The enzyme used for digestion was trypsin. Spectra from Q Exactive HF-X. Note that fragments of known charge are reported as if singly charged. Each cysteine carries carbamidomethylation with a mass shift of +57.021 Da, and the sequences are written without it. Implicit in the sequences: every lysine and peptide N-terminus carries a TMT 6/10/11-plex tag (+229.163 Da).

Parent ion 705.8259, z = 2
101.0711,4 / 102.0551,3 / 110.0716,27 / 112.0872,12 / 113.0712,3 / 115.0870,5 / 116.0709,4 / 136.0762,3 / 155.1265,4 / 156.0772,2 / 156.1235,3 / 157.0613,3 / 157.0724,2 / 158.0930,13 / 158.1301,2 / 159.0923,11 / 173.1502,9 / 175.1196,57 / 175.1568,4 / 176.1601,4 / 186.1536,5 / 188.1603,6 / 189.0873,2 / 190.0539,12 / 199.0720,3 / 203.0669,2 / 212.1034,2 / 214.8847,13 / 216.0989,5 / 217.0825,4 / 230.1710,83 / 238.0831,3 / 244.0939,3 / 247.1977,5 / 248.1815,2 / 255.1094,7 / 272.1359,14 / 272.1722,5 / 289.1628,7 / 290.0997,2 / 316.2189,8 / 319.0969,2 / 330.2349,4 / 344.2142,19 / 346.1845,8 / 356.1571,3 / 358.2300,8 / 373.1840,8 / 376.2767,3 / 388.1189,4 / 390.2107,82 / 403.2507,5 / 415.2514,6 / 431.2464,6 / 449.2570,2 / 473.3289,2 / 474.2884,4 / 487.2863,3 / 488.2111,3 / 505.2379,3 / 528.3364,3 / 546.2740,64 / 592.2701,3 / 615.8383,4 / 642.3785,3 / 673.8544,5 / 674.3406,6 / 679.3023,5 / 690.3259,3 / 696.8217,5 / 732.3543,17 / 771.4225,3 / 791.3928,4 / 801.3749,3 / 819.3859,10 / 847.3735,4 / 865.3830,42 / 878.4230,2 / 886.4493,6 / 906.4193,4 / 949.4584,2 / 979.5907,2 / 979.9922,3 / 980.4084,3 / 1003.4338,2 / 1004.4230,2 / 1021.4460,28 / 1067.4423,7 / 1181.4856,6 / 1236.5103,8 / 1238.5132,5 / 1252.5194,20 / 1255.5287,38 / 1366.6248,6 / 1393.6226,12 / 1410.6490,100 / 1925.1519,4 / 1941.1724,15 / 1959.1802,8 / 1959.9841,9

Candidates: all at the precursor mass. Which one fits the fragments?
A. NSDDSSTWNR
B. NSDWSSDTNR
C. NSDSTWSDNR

NSDWSSDTNR, listed as B. How many b and y ions does each candidate match? 9 for A, 16 for B and 9 for C.

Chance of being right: 0.99
Identified fragments: 175.1196 (y(1)+), 289.1628 (y(2)+), 390.2107 (y(3)+), 505.2379 (y(4)+), 592.2701 (y(5)+), 679.3023 (y(6)+), 865.3830 (y(7)+), 980.4084 (y(8)+), 1067.4423 (y(9)+), 344.2142 (b(1)+), 431.2464 (b(2)+), 546.2740 (b(3)+), 732.3543 (b(4)+), 819.3859 (b(5)+), 906.4193 (b(6)+), 1021.4460 (b(7)+), 158.0930 (y(1)-NH3+), 272.1359 (y(2)-NH3+), 373.1840 (y(3)-NH3+), 488.2111 (y(4)-NH3+), 847.3735 (y(7)-H2O+), 801.3749 (b(5)-H2O+), 1003.4338 (b(7)-H2O+), 1004.4230 (b(7)-NH3+), 316.2189 (a(1)+), 403.2507 (a(2)+), 791.3928 (a(5)+), 878.4230 (a(6)+), 696.8217 (p-H2O++), 1410.6490 (p+), 189.0873 (DT-CO internal), 199.0720 (DT-H2O internal), 203.0669 (SD internal), 216.0989 (TN internal), 217.0825 (DT internal), 290.0997 (SSD internal), 112.0872 (immonium R-NH3), 159.0923 (immonium W), 230.1710 (cleaved tag)